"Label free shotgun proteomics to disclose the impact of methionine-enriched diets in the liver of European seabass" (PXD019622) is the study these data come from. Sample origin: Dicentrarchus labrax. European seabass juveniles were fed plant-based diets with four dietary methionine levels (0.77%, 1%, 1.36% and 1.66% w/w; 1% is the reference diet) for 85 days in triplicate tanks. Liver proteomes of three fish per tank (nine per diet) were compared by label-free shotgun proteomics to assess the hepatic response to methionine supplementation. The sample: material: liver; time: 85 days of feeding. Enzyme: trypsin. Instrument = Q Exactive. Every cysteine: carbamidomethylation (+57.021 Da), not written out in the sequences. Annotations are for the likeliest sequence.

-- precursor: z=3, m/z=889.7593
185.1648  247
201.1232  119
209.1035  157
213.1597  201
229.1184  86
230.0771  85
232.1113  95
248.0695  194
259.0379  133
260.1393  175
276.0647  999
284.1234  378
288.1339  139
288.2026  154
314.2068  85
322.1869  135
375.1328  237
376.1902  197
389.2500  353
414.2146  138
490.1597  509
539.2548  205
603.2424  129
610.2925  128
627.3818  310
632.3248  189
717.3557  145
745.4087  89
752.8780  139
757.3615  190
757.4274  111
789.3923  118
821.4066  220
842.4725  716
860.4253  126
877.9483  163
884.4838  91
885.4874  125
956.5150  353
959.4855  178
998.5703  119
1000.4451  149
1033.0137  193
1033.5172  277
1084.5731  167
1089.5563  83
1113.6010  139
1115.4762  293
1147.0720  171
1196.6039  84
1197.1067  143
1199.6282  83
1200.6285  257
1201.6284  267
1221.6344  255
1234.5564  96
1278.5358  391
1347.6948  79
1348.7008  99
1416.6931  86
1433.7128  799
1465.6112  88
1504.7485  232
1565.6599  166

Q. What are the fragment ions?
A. 201.1232 int. DL-CO; 209.1035 int. HA; 229.1184 int. DL; 248.0695 a2; 276.0647 b2; 284.1234 int. APD; 288.2026 y2; 322.1869 int. LHA; 375.1328 b3; 389.2500 y3; 414.2146 int. YLH; 490.1597 b4; 603.2424 b5; 717.3557 y12 2+; 752.8780 y13 2+; 821.4066 y14 2+; 842.4725 y7; 877.9483 y15 2+; 956.5150 y8; 959.4855 y16 2+; 1033.0137 y17 2+; 1033.5172 y17 2+ iso1; 1084.5731 y9; 1089.5563 y18 2+; 1147.0720 y19 2+; 1196.6039 y20 2+; 1197.1067 y20 2+ iso1; 1221.6344 y10; 1234.5564 b10; 1416.6931 y12-NH3; 1433.7128 y12; 1504.7485 y13

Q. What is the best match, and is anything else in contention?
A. DCVDLFYLHAPDHQNPIQDTLR [very high, 99%]

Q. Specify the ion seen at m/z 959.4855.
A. What appears at m/z 959.4855 is y16 2+, namely the last 16 residues (YLHAPDHQNPIQDTLR), charge 2+.

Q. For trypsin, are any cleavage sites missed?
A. None were missed.

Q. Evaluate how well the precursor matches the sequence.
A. Referenced to the computed m/z of 889.7589, the error is +0.5 ppm.